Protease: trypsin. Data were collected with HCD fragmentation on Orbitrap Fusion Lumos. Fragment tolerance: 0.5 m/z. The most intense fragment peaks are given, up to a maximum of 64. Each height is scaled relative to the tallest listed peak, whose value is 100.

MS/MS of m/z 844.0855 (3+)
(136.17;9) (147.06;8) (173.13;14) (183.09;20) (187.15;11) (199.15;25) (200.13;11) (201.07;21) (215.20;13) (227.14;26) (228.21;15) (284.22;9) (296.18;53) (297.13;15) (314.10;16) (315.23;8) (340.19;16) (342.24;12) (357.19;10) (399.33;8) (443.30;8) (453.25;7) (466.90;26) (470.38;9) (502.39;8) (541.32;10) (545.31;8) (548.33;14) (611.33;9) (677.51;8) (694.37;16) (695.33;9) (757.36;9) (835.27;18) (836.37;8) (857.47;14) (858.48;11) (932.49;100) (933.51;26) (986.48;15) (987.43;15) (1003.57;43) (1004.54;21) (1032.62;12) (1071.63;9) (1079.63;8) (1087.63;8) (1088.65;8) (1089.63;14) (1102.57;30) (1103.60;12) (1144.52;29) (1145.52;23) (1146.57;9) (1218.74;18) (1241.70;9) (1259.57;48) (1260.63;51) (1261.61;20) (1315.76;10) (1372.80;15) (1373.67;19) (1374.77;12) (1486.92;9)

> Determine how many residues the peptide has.
The peptide has 26 residues.

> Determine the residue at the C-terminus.
That is arginine (R).

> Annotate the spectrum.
{"y10": 932.49, "y11": 1003.57, "y12": 1102.57, "y10²⁺": 466.90, "b3-NH3": 340.19, "y11-NH3 or y21-H2O²⁺": 986.48, "y6": 548.33, "b11": 1089.63, "b10": 1032.62, "y12+i": 1103.60, "b13": 1315.76, "b5": 541.32, "b3": 357.19, "b7-H2O": 757.36, "b6-NH3": 611.33, "b4": 470.38, "b11²⁺": 545.31, "y23²⁺": 1087.63, "y11²⁺": 502.39, "y7": 677.51, "b4-NH3": 453.25}

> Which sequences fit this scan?
QVELASFGEAGPEIVAPSAEGTAGSR (0.99)